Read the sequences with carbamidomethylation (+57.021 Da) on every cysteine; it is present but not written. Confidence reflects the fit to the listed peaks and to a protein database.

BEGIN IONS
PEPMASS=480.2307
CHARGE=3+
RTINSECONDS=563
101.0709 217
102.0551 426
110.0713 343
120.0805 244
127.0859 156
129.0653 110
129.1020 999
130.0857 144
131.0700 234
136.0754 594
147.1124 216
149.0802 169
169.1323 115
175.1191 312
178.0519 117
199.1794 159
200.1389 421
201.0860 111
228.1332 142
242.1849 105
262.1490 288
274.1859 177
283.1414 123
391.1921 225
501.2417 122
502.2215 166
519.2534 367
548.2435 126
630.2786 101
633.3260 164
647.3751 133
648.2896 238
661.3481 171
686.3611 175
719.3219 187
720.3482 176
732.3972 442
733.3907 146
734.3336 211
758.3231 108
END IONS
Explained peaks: imm(Y) (136.08); imm(E) (102.06); y4 (519.25); y1 (175.12); y2 (262.15); y5 (648.29); y3 (391.19); imm(Q) (101.07); y6 (719.32); b6 (720.35); y4-NH3 (502.22); y4-H2O (501.24); b2 (242.18); y5-H2O (630.28)
Leading candidate: LKADYEAEQESR
Match probability: 0.99
Mods: none; Elemental formula: C60H95N17O24; Calculated mass: 1437.6736 Da; Explained intensity: 38%; Bonds covered: 7 of 11; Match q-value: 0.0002; Source protein: Kinesin-like protein KIF17 (Kif17, Q99PW8); Position in protein: 420-431; Organism: Mus musculus; Neutral mass: 1437.670 Da; Order not shown by the fragments: L1-K2, A3-E6

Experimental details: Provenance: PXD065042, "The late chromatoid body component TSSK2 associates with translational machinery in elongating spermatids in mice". The sample material stems from Mus musculus. Conditions of this sample: strain: C57BL/6; material: testis lysate; treatment: anti-TSSK2 immunoprecipitation; extract: co-immunoprecipitation on Protein G beads. Digestion: trypsin. The instrument was Q Exactive HF, and the fragmentation method was HCD.